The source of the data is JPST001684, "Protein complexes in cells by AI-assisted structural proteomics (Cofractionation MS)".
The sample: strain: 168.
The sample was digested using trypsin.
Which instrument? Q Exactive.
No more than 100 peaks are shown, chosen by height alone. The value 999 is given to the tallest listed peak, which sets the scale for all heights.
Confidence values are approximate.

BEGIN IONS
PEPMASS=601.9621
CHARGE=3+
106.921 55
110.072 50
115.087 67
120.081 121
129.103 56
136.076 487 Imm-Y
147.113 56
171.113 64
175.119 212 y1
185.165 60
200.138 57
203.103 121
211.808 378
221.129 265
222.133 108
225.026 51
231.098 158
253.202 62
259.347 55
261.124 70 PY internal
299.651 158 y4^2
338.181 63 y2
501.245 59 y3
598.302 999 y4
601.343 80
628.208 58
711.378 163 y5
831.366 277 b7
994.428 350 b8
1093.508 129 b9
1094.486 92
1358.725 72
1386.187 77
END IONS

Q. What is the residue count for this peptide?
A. 14 residues in total.

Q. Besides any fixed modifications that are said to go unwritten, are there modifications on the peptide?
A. No reportable modification.

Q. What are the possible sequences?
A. ALDREMDYVLPYYR (near certain)